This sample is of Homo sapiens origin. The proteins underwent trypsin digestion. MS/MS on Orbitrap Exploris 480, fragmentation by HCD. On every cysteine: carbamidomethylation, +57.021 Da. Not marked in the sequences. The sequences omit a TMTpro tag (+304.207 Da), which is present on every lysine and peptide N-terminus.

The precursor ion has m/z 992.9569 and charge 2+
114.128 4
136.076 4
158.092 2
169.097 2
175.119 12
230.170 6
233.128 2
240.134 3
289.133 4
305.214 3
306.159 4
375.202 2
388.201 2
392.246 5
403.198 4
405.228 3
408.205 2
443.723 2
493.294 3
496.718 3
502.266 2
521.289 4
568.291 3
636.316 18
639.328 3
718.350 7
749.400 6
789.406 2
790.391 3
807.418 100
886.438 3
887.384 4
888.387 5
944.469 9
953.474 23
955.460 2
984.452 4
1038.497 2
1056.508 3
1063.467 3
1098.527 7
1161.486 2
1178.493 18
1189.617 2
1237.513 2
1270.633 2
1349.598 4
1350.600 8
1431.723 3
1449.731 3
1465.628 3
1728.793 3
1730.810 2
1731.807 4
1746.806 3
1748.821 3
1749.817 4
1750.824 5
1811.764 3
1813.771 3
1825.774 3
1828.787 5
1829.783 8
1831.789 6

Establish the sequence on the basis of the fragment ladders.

The precursor has m/z 992.9569 and charge 2+, which gives a neutral mass of 1983.899 Da.

Stepping through the y ions from the C-terminus, beginning from water plus a proton (19.018):
y1 175.119: +156.101 = R
y2 306.159: +131.040 = M
y3 405.228: +99.069 = V
y4 568.291: +163.063 = Y
y5 639.328: +71.037 = A
y7 807.418: +168.090 = a gap that may be A + P (this step gives no order)
y? 1349.598: +542.180 = a gap that this step does not resolve
The whole peptide (MH+) lies 635.31 above the last y ion, matching a gap that this step does not resolve

b ladder as read from the N-terminus, with a proton (1.007) as the base:
b1 392.246: +391.239 = S with the terminal +304.21
b2 521.289: +129.043 = E
b3 636.316: +115.027 = D
b4 749.400: +113.084 = L/I
b? 1063.467: +314.067 = a gap that this step does not resolve
b? 1178.493: +115.026 = D

Together the steps give SEDL(314.067 Da)D(168.090 Da)AYVMR, with each open stretch written as its mass. Leu and Ile weigh the same, so both are written L.

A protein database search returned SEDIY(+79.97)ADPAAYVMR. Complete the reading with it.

Gap 314.067 -> Y(+79.97)A (314.067)
Gap 168.090 -> PA (168.090)
The whole peptide comes to 1983.897 Da, against 1983.899 measured.

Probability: 99%
Annotated peaks:
175.12 → y1
306.16 → y2
405.23 → y3
568.29 → y4
639.33 → y5
807.42 → y7
1349.60 → y11
392.25 → b1
521.29 → b2
636.32 → b3
749.40 → b4
1063.47 → b6
1178.49 → b7
158.09 → y1-NH3
289.13 → y2-NH3
388.20 → y3-NH3
790.39 → y7-NH3
493.29 → a2
169.10 → int(PA)
240.13 → int(PAA)
403.20 → int(PAAY)
502.27 → int(PAAYV)
136.08 → Y immonium
305.21 → whole tag